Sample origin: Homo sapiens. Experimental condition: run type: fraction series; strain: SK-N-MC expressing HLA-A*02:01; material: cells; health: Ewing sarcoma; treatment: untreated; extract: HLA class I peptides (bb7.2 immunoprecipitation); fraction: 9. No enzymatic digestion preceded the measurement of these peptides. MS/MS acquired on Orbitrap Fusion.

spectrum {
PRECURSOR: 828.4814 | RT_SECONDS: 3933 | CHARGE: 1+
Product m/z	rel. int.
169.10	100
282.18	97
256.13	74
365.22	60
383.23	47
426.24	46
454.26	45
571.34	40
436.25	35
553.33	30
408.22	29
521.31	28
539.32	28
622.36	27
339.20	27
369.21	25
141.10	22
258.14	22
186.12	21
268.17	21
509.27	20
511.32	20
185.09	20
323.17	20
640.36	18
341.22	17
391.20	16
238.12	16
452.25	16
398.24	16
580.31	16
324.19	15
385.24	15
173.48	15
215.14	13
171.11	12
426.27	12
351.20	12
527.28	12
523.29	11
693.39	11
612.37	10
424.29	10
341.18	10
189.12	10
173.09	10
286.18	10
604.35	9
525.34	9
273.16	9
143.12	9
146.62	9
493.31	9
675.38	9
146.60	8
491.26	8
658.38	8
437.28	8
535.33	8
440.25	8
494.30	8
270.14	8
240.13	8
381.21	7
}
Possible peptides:
1) GLSPALTAV (prob. 99%)
Modified residues: none; Molecular formula: C37H65N9O12; Explained intensity: 53%; Backbone bonds with an ion: 5 of 8; Source protein: Serine/threonine-protein kinase mTOR (MTOR, P42345); Residues: 512-520; Precursor neutral mass: 827.474 Da; Residues whose order the peaks leave open: G1-L2, P4-A5, A8-V9
Matched peaks: 189.12 (y2); 571.34 (y6); 658.38 (y7); 171.11 (b2); 258.14 (b3); 426.24 (b5); 539.32 (b6); 640.36 (b7); 385.24 (y4-H2O); 553.33 (y6-H2O); 408.22 (b5-H2O); 521.31 (b6-H2O); 622.36 (b7-H2O); 693.39 (b8-H2O); 143.12 (a2); 398.24 (a5); 511.32 (a6); 612.37 (a7); 238.12 (internal SPA-H2O); 256.13 (internal SPA); 268.17 (internal ALT-H2O); 282.18 (internal PAL); 286.18 (internal ALT); 369.21 (internal LSPA); 383.23 (internal PALT); 454.26 (internal PALTA)